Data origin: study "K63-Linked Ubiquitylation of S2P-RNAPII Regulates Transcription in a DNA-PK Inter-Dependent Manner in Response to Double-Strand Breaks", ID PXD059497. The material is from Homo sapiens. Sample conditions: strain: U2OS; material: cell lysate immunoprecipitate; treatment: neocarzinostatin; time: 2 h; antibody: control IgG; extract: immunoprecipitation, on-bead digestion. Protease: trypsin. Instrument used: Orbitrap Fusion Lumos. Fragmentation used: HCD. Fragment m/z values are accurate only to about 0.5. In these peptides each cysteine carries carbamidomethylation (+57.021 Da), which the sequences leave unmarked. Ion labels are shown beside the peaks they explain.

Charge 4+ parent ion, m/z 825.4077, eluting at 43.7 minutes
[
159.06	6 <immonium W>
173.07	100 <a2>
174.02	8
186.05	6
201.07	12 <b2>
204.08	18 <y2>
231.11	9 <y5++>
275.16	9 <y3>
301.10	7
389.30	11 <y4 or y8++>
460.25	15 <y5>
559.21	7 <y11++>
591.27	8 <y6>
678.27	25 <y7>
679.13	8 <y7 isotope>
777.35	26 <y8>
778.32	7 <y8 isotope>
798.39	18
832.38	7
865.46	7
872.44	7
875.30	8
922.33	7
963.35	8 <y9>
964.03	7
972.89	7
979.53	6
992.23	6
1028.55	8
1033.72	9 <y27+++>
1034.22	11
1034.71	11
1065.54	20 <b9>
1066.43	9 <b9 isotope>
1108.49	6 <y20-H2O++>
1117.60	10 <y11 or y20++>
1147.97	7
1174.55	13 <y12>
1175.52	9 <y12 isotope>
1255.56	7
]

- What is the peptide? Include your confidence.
  1) SIYGERFPDENFKLKHYGPGWVSMANAGK, almost certain

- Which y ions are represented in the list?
  y2, y3, y5, y6, y7, y8, y9, y11, y12 and y27.

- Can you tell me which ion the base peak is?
  m/z 173.07 is identified as a2, representing the first 2 residues (SI), charge 1+, minus CO.